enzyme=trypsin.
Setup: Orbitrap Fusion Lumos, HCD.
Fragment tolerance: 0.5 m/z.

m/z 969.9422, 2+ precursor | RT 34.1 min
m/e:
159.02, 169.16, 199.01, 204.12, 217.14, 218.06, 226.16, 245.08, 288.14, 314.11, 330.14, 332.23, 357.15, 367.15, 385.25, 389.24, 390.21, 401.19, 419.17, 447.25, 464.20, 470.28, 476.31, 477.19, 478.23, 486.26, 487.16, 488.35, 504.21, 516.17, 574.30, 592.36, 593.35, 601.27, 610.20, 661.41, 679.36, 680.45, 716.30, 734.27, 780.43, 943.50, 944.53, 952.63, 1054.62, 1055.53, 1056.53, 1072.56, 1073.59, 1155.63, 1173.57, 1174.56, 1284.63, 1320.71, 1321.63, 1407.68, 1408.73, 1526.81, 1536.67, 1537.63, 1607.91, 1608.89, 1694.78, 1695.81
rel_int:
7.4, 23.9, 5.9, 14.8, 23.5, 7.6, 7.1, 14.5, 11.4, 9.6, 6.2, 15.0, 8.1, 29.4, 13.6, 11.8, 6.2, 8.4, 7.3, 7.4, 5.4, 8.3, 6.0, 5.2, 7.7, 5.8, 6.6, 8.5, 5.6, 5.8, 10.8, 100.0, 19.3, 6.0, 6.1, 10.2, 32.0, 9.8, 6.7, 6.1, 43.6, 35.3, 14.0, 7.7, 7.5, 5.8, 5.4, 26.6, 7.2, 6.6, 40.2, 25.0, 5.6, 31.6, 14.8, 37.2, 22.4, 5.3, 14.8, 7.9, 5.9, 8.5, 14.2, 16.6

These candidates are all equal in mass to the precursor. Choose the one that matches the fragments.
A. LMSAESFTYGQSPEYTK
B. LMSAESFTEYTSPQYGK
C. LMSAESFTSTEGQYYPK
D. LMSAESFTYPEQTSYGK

Candidate B.

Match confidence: very strong, 99%
Fragment assignments: 204.12 = y2, 217.14 = a2, 245.08 = b2, 314.11 = b3-H2O, 332.23 = b3, 367.15 = y3, 385.25 = b4-H2O, 478.23 = y4-NH3, 504.21 = a5, 574.30 = y5-H2O, 592.36 = y5, 593.35 = y5 iso1, 601.27 = b6-H2O, 661.41 = y6-H2O, 679.36 = y6, 680.45 = y6 iso1, 780.43 = y7, 943.50 = y8, 944.53 = y8 iso1, 1054.62 = y9-H2O, 1072.56 = y9, 1073.59 = y9 iso1, 1155.63 = y10-H2O, 1173.57 = y10, 1174.56 = y10 iso1, 1320.71 = y11, 1321.63 = y11 iso1, 1407.68 = y12, 1408.73 = y12 iso1, 1536.67 = y13, 1537.63 = y13 iso1, 1694.78 = y15, 1695.81 = y15 iso1